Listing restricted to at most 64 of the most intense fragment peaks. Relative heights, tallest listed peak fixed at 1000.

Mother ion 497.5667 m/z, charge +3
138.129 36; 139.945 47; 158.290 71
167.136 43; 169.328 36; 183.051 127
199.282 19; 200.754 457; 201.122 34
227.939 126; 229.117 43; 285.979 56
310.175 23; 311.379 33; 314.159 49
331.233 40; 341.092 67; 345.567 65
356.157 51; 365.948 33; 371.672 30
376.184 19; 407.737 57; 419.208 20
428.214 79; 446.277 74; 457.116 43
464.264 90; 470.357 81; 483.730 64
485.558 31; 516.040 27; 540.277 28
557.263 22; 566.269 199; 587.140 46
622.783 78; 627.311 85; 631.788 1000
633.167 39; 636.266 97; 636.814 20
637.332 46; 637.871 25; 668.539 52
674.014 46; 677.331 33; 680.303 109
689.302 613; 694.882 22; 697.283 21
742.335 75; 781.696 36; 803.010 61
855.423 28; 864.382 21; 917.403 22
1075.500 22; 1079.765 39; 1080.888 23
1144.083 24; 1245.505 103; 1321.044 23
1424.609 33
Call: LDMFELDSVMYK, medium
Observed mass: 1489.678 Da
Fragment ions: 201.122: a2, 229.117: b2, 310.175: y2, 314.159: y5++, 371.672: y6++, 419.208: y7-H2O++, 428.214: y7++, 483.730: y8-H2O++, 540.277: y4, 557.263: y9-H2O++, 566.269: y9++, 622.783: y10-H2O++, 627.311: y5, 631.788: y10++, 636.266: b5, 680.303: y11-H2O++, 689.302: y11++, 742.335: y6, 855.423: y7, 864.382: b7

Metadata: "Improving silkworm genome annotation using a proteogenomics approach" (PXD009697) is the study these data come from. This sample is of Bombyx mori origin. The proteins underwent trypsin digestion. The mass spectrometer was LTQ Orbitrap.